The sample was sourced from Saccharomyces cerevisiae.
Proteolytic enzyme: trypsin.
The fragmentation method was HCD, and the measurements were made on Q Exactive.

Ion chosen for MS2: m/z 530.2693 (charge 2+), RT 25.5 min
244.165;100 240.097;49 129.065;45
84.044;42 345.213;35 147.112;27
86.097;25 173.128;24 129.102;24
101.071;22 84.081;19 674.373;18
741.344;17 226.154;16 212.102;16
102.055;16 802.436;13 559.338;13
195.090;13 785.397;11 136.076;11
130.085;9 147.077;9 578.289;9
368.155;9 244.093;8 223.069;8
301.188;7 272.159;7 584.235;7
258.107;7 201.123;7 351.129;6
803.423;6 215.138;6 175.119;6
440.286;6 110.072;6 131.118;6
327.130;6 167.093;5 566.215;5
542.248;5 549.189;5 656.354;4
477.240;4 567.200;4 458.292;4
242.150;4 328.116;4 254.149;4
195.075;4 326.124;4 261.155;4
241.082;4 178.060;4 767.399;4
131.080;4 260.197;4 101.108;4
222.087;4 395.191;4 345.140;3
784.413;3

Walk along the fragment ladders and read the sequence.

The 2+ precursor ion, m/z 530.2693, has neutral mass 1058.524 Da.

y series read C-terminus first; origin at water plus a proton (19.018):
y1 147.112: +128.094 = K
y2 244.165: +97.053 = P
y3 345.213: +101.048 = T
y4 458.292: +113.079 = L/I
y5 559.338: +101.046 = T
y6 674.373: +115.035 = D
y7 802.436: +128.063 = Q
The gap from the last y ion to the whole peptide (MH+) is 257.10, which corresponds to possibly C(+57.02) + P, or E + Q (order not shown)

Sequence with mass gaps: [257.10]QDTLTPK. Each L may be isoleucine.

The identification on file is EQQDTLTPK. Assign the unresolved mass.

Gap 257.10 -> EQ (257.101)
Its calculated mass is 1058.524 Da, and the precursor gives 1058.524.

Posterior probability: 99%
Assigned peaks: 147.112: y1 | 244.165: y2 | 345.213: y3 | 458.292: y4 | 559.338: y5 | 674.373: y6 | 802.436: y7 | 258.107: b2 | 129.102: y1-H2O | 130.085: y1-NH3 | 226.154: y2-H2O | 440.286: y4-H2O | 656.354: y6-H2O | 784.413: y7-H2O | 785.397: y7-NH3 | 240.097: b2-H2O | 241.082: b2-NH3 | 368.155: b3-H2O | 584.235: b5-H2O | 102.055: a1 | 215.138: int TL | 244.093: int QD | 327.130: int QDT-H2O | 345.140: int QDT | 84.044: immonium E-H2O | 84.081: immonium K-NH3 | 86.097: immonium L/I | 101.071: immonium Q | 101.108: immonium K